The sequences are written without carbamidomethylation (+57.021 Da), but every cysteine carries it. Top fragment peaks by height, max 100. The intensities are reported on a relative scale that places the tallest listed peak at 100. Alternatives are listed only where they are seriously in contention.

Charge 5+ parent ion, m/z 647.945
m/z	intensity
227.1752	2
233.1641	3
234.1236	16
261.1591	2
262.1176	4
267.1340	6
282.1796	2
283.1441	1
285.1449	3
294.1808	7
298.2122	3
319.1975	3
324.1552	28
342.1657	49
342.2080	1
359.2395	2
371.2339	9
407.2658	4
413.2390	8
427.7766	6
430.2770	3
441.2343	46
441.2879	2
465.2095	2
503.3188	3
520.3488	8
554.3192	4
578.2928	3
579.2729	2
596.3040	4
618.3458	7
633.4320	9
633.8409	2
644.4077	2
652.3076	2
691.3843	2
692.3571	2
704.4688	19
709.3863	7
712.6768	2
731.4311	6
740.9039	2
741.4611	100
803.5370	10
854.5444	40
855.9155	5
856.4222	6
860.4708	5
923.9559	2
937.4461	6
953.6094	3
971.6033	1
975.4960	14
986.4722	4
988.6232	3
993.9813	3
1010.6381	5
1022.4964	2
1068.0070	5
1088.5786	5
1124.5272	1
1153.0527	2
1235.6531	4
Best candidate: NFGSYVTHETKHFIYFYLGQVAILLFK 0.90
Modifications: none; Chemical formula: C159H227N35O38; Matched intensity: 18%; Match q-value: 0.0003; Protein match: Dynein light chain (NEMVEDRAFT_v1g236679, A7RVI5); Residues: 61-87; Organism: Nematostella vectensis; Measured neutral mass: 3234.689 Da
Ions assigned:
  704.4688 y6
  234.1236 a2
  803.5370 y7
  633.4320 y5
  520.3488 y4
  294.1808 y2
  1068.0070 b17++
  986.4722 b16++
  262.1176 b2
  407.2658 y3
  503.3188 y4-NH3
  988.6232 y9
  1153.0527 b19++
Probably co-isolated: ENAPAIIFIDEIDAIATK (3+, m/z 648.68): y3 319.1975, b6 596.3040, y6 618.3458, b7 709.3863, y7 731.4311, y8 860.4708, y9 975.4960, y10 1088.5786, y11 1235.6531

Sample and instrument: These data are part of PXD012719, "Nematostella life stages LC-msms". The origin of the sample is Nematostella vectensis. Protease: trypsin. Spectra were acquired by HCD fragmentation; the instrument was Q Exactive.